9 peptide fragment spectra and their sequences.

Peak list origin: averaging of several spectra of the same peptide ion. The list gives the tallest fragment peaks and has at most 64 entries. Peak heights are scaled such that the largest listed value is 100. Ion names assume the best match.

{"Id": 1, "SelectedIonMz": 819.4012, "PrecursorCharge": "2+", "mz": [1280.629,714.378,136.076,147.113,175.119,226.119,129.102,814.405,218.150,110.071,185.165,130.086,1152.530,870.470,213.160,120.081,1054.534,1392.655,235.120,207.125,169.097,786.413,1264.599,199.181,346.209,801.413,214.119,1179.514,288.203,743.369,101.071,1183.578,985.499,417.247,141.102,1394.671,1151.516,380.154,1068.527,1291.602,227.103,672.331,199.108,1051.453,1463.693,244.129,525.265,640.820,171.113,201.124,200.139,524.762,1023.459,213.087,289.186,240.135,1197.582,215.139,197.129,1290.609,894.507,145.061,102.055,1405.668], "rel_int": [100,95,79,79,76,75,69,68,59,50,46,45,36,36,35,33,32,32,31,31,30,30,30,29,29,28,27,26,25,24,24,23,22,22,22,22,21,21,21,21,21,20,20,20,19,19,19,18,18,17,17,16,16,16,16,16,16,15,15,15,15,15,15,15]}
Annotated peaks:
imm E	102.055
imm H	110.071
y1+	175.119
a2+	207.125
b2+	235.120
y2+	288.203
y3+	417.247
y7+	801.413
y11+	1290.609
y11+ isotope	1291.602
b13+	1463.693
Peptide call: PHLTC[Carbamidomethyl]IDATPDELR, 0.90
Modifications: carbamidomethylation on C5; Explained intensity: 16%; Organism: Escherichia coli

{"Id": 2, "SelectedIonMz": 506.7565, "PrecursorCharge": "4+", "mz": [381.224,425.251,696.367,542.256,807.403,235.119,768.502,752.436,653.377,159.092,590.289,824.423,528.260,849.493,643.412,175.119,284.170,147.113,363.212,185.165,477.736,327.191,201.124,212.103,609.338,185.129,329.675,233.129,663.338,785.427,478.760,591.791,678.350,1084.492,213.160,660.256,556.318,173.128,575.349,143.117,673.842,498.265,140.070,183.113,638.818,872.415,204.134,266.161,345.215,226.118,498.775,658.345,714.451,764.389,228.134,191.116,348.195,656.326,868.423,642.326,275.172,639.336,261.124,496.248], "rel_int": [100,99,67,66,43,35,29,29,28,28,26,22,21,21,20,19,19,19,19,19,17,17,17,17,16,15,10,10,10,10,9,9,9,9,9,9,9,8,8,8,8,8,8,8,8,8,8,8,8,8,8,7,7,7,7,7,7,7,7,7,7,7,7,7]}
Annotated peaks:
y1+	147.113
int(SL-CO)	173.128
int(SL-H2O)	183.113
int(LV-CO)	185.165
y3++	191.116
int(SL)	201.124
b2-H2O+	212.103
int(LV)	213.160
int(VQ)	228.134
int(PH)	235.119
y2-H2O+	266.161
y2+	284.170
b6-H2O++	348.195
y3-H2O+	363.212
y3+	381.224
b9-H2O++	477.736
y4+	496.248
y14+++	528.260
b10-H2O++	542.256
y11-NH3++	590.289
b11-H2O++	591.791
y5+	609.338
y6-H2O+	678.350
y6+	696.367
y7-NH3+	807.403
y7+	824.423
b8-NH3+	868.423
b10-NH3+	1084.492
Peptide call: QTLVRN[Deamidated]N[Deamidated]GSEVQSLDPHK, 0.99
Modifications: deamidation on N6 and deamidation on N7; Explained intensity: 55%; Organism: Escherichia coli

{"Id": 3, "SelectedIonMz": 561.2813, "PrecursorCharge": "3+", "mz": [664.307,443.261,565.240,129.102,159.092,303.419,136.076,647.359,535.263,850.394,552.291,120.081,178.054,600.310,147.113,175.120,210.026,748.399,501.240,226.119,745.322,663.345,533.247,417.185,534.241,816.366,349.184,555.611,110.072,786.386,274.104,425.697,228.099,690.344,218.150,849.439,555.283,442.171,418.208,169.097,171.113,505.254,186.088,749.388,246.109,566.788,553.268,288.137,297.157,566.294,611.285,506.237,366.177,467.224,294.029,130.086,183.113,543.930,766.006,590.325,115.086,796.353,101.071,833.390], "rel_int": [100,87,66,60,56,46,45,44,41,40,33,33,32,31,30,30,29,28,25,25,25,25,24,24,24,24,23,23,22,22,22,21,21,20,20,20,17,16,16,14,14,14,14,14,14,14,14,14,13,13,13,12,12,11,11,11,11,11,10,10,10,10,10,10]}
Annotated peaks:
a1+	101.071
imm H	110.072
imm F	120.081
y1-H2O+	129.102
y1-NH3+	130.086
y1+	147.113
y2+	218.150
int(PQA)	297.157
y4+	443.261
prec-H2O+++	555.283
prec-NH3+++	555.611
y5+	590.325
b12-H2O++	611.285
y6+	647.359
y7+	748.399
b8-NH3+	816.366
b8+	833.390
y8+	849.439
Peptide call: QEQHPGGVTTGFPQAK, 0.90
Modifications: none; Explained intensity: 30%

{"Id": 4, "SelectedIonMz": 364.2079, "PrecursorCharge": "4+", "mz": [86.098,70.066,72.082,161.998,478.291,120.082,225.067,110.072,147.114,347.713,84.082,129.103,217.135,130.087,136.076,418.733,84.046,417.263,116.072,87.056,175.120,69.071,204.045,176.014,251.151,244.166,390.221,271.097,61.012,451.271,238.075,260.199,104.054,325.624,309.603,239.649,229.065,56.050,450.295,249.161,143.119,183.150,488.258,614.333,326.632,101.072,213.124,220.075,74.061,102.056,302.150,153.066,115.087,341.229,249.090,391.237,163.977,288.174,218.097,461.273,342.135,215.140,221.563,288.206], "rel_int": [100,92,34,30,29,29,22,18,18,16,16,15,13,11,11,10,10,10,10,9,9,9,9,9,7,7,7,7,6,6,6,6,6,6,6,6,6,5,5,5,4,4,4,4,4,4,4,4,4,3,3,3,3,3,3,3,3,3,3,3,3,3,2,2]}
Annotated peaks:
imm P	70.066
y1++	74.061
imm K-NH3	84.082
imm L/I	86.098
imm N	87.056
imm M	104.054
imm H	110.072
imm F	120.082
y1-H2O+	129.103
y1-NH3+	130.087
y1+	147.114
b4++	239.649
int(LH)	251.151
y2+	260.199
b5++	288.174
int(PFG)	302.150
b3+	341.229
b7++	390.221
y3+	391.237
b8++	418.733
a4+	450.295
b4-NH3+	461.273
b4+	478.291
y4-NH3+	488.258
Peptide call: RALHPFGGINMIK, 0.99
Modifications: none; Explained intensity: 57%; Organism: Escherichia coli

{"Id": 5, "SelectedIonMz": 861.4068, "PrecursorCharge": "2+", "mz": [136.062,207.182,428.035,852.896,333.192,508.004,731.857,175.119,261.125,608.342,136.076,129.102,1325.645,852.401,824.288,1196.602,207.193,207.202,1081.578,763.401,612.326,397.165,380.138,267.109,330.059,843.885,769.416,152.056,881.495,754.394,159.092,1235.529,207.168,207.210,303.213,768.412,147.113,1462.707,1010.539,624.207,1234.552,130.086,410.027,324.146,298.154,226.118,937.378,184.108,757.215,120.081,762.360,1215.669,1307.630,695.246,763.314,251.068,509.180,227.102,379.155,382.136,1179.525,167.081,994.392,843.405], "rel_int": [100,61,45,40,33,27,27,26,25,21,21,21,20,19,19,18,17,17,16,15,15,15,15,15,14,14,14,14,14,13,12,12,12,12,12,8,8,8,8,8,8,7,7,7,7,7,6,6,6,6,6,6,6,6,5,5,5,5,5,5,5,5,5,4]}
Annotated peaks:
y1-H2O+	129.102
y1-NH3+	130.086
y1+	147.113
imm W	159.092
y2+	333.192
b3-H2O+	379.155
b3-NH3+	380.138
int(HED)	382.136
b3+	397.165
b4-NH3+	509.180
y5+	612.326
b5-NH3+	624.207
b6-NH3+	695.246
y13++	731.857
y7+	768.412
b7-NH3+	824.288
prec-H2O++	852.401
prec-NH3++	852.896
y8+	881.495
b8-NH3+	937.378
b9-NH3+	994.392
y9+	1010.539
y10+	1081.578
y11+	1196.602
b12-H2O+	1234.552
b12-NH3+	1235.529
y12-H2O+	1307.630
y12+	1325.645
y13+	1462.707
Peptide call: QMHEDAELGVAAHWK, 0.99
Modifications: none; Explained intensity: 40%; Organism: Escherichia coli

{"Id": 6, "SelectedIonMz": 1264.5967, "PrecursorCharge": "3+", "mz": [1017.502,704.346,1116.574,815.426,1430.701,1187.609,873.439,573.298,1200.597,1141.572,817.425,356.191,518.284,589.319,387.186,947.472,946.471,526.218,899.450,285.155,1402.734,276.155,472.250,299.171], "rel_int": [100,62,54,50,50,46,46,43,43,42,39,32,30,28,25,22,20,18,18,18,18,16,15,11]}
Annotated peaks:
y2+	276.155
b3+	299.171
y3-H2O+	387.186
y4+	518.284
b5-NH3+	526.218
y5+	589.319
y6+	704.346
y7+	817.425
b9+	899.450
y8+	946.471
y8+ isotope	947.472
y9+	1017.502
y10+	1116.574
b11+	1141.572
y11+	1187.609
Peptide call: QGLEDVSGLLELAVEADDEETFN[Deamidated]EAVAELDALEEK, 0.90
Modifications: deamidation on N23; Explained intensity: 63%; Organism: Escherichia coli

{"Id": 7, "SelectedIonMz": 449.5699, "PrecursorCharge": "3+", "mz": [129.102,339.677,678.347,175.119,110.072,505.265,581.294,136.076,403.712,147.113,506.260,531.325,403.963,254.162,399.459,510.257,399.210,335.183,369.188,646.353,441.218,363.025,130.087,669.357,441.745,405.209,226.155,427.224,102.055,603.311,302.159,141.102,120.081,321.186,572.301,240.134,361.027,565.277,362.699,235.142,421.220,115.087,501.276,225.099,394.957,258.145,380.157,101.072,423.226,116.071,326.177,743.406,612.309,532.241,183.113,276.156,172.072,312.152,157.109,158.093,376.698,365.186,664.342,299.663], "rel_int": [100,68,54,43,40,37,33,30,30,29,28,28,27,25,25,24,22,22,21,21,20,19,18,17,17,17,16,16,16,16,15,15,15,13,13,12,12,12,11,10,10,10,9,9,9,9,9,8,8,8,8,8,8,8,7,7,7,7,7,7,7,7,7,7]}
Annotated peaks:
imm E	102.055
imm F	120.081
y1-H2O+	129.102
y1-NH3+	130.087
y1+	147.113
b2+	226.155
b4++	235.142
int(APA)	240.134
y2-H2O+	258.145
y2+	276.156
b5++	299.663
b6-H2O++	326.177
b6++	335.183
y6++	339.677
y3-H2O+	405.209
y3+	423.226
y4+	510.257
int(PASFE)	532.241
y5+	581.294
b6+	669.357
y6+	678.347
Peptide call: PKKN[Deamidated]EAPASFEK, 0.99
Modifications: deamidation on N4; Explained intensity: 42%; Organism: Escherichia coli

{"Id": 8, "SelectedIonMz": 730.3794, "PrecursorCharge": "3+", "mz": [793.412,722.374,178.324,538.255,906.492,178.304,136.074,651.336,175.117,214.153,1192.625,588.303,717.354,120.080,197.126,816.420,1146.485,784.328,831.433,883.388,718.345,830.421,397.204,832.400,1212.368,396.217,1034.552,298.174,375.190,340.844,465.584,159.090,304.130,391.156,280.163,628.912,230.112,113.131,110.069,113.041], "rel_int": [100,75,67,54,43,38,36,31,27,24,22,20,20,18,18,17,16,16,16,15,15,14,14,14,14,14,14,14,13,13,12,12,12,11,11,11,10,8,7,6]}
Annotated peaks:
imm Y	136.074
y1+	175.117
a2+	214.153
int(TQ)	230.112
y3+	375.190
b4-H2O+	396.217
y7++	397.204
y4+	538.255
y11-NH3++	588.303
y5+	651.336
y6+	722.374
y7+	793.412
b8-H2O+	816.420
y8+	906.492
y9+	1034.552
y11+	1192.625
Peptide call: QLTAVAYSYGTQIAALYAER, 0.90
Modifications: none; Explained intensity: 56%; Organism: Escherichia coli

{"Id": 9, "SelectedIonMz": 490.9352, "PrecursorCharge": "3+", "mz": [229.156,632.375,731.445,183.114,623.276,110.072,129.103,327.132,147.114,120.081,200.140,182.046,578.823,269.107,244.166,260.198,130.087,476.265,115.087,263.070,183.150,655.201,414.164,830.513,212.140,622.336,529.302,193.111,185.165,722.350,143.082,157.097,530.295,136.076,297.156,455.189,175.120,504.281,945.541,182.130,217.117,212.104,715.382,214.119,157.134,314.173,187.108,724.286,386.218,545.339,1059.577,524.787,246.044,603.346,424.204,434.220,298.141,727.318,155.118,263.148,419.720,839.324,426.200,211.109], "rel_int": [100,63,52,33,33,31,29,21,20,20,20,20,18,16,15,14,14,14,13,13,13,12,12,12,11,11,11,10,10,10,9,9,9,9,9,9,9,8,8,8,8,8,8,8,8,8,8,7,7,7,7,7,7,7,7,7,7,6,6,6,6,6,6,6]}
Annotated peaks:
y1-H2O+	129.103
y1-NH3+	130.087
y1+	147.114
a2+	200.140
b2-NH3+	211.109
b3-H2O+	297.156
b3-NH3+	298.141
int(DVV)	314.173
int(PND)	327.132
y10+++	386.218
int(SPND)	414.164
int(PNDV)	426.200
y9++	530.295
y4+	545.339
y10++	578.823
y11++	622.336
b6-H2O+	623.276
y5+	632.375
b7-H2O+	722.350
y6+	731.445
y7+	830.513
y8+	945.541
y9+	1059.577
Peptide call: QVSPNDVVSIREK, 0.99
Modifications: none; Explained intensity: 42%; Organism: Escherichia coli

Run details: The sample is from Escherichia coli. Fragmented by HCD.